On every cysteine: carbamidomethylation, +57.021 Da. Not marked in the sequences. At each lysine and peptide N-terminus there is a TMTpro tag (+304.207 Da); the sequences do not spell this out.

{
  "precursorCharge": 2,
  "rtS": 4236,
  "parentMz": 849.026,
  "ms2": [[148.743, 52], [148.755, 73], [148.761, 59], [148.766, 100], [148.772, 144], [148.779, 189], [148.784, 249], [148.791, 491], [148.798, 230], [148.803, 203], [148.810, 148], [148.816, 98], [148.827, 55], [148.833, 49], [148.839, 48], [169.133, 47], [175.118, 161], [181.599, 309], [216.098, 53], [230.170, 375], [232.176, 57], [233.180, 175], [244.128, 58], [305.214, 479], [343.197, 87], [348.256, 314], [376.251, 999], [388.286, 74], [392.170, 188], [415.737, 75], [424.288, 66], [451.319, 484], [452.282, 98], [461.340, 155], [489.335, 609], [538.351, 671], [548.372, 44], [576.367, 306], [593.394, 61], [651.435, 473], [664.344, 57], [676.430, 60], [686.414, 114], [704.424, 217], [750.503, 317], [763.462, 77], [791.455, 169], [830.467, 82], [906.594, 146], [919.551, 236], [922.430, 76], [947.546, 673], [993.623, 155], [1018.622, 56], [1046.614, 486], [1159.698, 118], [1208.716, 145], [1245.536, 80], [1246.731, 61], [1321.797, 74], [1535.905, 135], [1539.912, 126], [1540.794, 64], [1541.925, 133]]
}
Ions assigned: 216.10 is int SQ, 244.13 is int SGV, 305.21 is cleaved tag, 343.20 is int SGVV, 348.26 is a1, 376.25 is b1, 451.32 is y1, 461.34 is a2, 489.34 is b2, 538.35 is y2, 548.37 is a3, 576.37 is b3, 651.44 is y3, 676.43 is a4, 686.41 is b4-H2O, 704.42 is b4, 750.50 is y4, 763.46 is a5, 791.46 is b5, 830.47 is b6-H2O, 906.59 is y6, 919.55 is a7, 947.55 is b7, 993.62 is y7, 1018.62 is a8, 1046.61 is b8, 1159.70 is b9, 1208.72 is y9, 1246.73 is b10, 1321.80 is y10
Suggested sequence: AISQSGVVISK, confident
Calculated monoisotopic mass: 1696.0380 Da; Explained intensity: 64%; Cleavages seen: 9 of 10; Measured neutral mass: 1696.037 Da; Residues whose order the peaks leave open: G6-V7

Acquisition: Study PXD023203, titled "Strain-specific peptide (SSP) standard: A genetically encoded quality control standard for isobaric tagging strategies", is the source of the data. Sample from Mus musculus. A TMTpro 16-plex reference sample built from liver proteomes of eight genetically divergent mouse strains serves as a standard to measure reporter-ion interference, using peptides carrying strain-specific missense variants. The same mixed standard was injected in triplicate with three acquisition methods (high-resolution MS2, SPS-MS3, real-time-search MS3), each with and without FAIMS ion mobility. Experimental condition: material: liver; mixed channels: liver from 8 mouse strains (129S1/SvImJ, A/J, C57BL/6J, CAST/EiJ, NOD/ShiLtJ, NZO/HlLtJ, PWK/PhJ, WSB/EiJ). The protease used was trypsin. The fragmentation method was HCD, and the measurements were made on Orbitrap Eclipse.